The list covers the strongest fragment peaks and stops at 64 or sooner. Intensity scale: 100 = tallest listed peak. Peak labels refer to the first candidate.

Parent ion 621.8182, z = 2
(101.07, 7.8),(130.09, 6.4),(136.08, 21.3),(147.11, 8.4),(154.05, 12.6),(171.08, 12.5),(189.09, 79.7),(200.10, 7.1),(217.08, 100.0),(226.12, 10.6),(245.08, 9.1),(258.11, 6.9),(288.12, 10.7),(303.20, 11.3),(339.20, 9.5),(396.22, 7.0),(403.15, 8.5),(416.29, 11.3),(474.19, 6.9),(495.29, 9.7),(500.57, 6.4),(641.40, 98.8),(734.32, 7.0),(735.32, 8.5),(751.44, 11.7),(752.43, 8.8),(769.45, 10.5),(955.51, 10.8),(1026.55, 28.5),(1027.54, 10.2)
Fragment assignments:
- 147.11: y1
- 303.20: y3
- 416.29: y4
- 641.40: y6
- 769.45: y7
- 955.51: y9
- 1026.55: y10
- 217.08: b2
- 288.12: b3
- 403.15: b4
- 474.19: b5
- 130.09: y1-17
- 752.43: y7-17
- 189.09: a2
- 200.10: AQ internal
- 226.12: QP internal
- 258.11: ADA internal
- 339.20: PQL internal
- 396.22: PQLG internal
- 495.29: PQLGV internal
- 101.07: imm(Q)
Possible sequences:
1. SEADAQPQLGVK 99%
Elemental formula: C52H87N15O20
Precursor mass error: -2.7 ppm
Matched intensity: 82%
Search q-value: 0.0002
Observed mass: 1241.622 Da
Order taken from the database: S1-E2, P7-Q8, G10-V11

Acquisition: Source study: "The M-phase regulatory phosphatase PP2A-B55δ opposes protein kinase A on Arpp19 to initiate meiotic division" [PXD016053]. Sample from Xenopus laevis. Proteins trypsin-digested overnight, desalted on ZipTip C18; nanoLC (50 cm PepMap C18, 98 min gradient) on Q Exactive Plus, full scan 70,000 resolution, HCD Top20 data-dependent MS/MS. Proteins were subjected to digestion with trypsin. Acquired on Q Exactive Plus.